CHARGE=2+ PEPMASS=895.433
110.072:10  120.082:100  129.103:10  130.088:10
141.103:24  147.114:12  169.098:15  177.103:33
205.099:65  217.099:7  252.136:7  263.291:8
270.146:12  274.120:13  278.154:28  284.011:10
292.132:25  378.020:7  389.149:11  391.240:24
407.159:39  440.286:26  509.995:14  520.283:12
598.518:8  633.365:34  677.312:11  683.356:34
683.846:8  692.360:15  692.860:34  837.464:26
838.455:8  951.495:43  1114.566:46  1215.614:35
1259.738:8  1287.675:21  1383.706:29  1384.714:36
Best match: FGSDPATYNGFLEIMK - firm
Modifications: none; Chemical formula: C82H120N18O25S; Matched intensity: 81%; Order not shown by the fragments: F1-G2, P5-A6, G10-F11
Peak labels:
120.08 immonium F
129.10 y1-H2O
130.09 y1-NH3
141.10 internal PA-CO
147.11 y1
169.10 internal PA
177.10 a2
205.10 b2
252.14 internal PAT-H2O
270.15 internal PAT
274.12 b3-H2O
278.15 y2
292.13 b3
389.15 b4-H2O
391.24 y3
407.16 b4
520.28 y4
633.37 y5
683.36 y12-H2O²⁺
683.85 y12-NH3²⁺
692.36 y12²⁺
837.46 y7
951.50 y8
1114.57 y9
1215.61 y10
1383.71 y12
1384.71 y12 13C

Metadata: organism=Homo sapiens. Digested with trypsin. Fragmentation used: HCD.